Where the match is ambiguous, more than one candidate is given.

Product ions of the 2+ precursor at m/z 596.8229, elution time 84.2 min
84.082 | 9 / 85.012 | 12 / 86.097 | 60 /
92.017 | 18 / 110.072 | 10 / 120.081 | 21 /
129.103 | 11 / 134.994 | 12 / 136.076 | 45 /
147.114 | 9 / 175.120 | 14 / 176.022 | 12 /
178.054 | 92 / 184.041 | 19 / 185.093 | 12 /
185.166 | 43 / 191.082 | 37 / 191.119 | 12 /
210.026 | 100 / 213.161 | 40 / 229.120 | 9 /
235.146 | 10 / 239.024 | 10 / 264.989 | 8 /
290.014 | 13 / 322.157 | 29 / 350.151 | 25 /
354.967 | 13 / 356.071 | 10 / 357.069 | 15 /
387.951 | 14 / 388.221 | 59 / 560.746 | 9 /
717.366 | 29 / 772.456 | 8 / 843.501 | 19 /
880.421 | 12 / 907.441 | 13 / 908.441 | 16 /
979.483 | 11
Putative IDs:
  YWAATLVPSGK [0.90]
Mods: none; Calculated monoisotopic mass: 1191.6288 Da; Precursor mass error: +2.0 ppm; Bonds covered: 4 of 10; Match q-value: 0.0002; Neutral mass: 1191.631 Da
Peak identities:
147.114: y1
388.221: y4
772.456: y8
843.501: y9
350.151: b2
129.103: y1-H2O
235.146: y5-H2O^2+
322.157: a2
84.082: imm K-NH3
86.097: imm L/I
136.076: imm Y

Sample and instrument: Peptides were generated by digestion with trypsin. The peptides were measured on Q Exactive.